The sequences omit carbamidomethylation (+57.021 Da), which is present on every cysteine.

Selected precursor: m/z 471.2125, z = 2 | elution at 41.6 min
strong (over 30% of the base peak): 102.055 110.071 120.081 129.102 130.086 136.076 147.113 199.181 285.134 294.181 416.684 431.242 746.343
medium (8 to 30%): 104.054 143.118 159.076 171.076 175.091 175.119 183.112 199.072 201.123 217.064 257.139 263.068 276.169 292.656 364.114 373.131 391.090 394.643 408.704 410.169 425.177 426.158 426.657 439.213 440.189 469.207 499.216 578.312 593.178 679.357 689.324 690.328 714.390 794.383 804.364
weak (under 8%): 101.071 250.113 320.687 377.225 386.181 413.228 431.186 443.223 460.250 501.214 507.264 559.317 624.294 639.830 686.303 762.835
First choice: M[Oxidation]DTFHFK [99%]
Molecular formula: C43H60N10O12S; Theoretical neutral mass: 940.4113 Da; Precursor mass error: -0.9 ppm; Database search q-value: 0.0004; Neutral mass: 940.410 Da
Matched peaks: M immonium 104.054, H immonium 110.071, F immonium 120.081, y1-18 129.102, y1-17 130.086, y1 147.113, b2-64 199.072, b2 263.068, y2-18 276.169, y2 294.181, b3 364.114, internal TFH 386.181, y3-18 413.228, y3 431.242, p-64^2 439.213, y4 578.312, y5 679.357, y6 794.383

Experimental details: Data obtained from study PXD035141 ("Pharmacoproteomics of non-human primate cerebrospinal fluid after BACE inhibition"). The sample derives from Macaca mulatta. Sample details: material: cerebrospinal fluid. The peptides result from digestion with trypsin. Fragmentation: HCD; instrument: Q Exactive.